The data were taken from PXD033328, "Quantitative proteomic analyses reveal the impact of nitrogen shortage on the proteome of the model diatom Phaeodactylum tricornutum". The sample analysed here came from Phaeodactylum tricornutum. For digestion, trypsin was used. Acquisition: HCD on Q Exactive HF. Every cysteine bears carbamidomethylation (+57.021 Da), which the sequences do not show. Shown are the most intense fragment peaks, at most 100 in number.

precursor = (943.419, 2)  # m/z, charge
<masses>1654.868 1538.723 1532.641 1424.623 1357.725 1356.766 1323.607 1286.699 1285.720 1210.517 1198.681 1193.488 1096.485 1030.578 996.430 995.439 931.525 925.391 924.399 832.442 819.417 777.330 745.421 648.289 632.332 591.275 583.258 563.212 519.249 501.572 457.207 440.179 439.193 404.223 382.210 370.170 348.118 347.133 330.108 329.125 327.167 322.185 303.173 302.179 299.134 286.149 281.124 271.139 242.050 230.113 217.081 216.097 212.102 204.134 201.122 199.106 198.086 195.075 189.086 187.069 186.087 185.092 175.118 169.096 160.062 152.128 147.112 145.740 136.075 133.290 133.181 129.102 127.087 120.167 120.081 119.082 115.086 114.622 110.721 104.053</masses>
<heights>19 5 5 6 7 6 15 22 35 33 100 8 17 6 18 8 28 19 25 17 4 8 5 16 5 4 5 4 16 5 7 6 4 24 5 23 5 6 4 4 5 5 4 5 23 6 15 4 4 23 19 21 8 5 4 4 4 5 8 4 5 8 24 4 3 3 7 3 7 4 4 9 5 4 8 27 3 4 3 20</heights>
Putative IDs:
1. DTMNTLNTAFEEDTQR (prob. 99%)
Modifications: none
Monoisotopic mass: 1884.8160 Da
Share of listed intensity explained: 32%
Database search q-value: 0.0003
Fragment ions: 104.053 = imm M | 120.081 = imm F | 175.118 = y1 | 189.086 = a2 | 217.081 = b2 | 286.149 = y2-NH3 | 303.173 = y2 | 329.125 = internal TMN-H2O | 330.108 = b3-H2O | 347.133 = internal TMN | 348.118 = b3 | 404.223 = y3 | 519.249 = y4 | 563.212 = b5 | 648.289 = y5 | 777.330 = y6 | 924.399 = y7 | 995.439 = y8 | 1096.485 = y9 | 1193.488 = y10-NH3 | 1210.517 = y10 | 1323.607 = y11 | 1538.723 = y13
Further peaks fit a co-eluting peptide: TQPSNASPAVVSLSELQR (2+), giving 230.113 = b2 | 632.332 = y5 | 832.442 = y7 | 1030.578 = y9 | 1654.868 = y16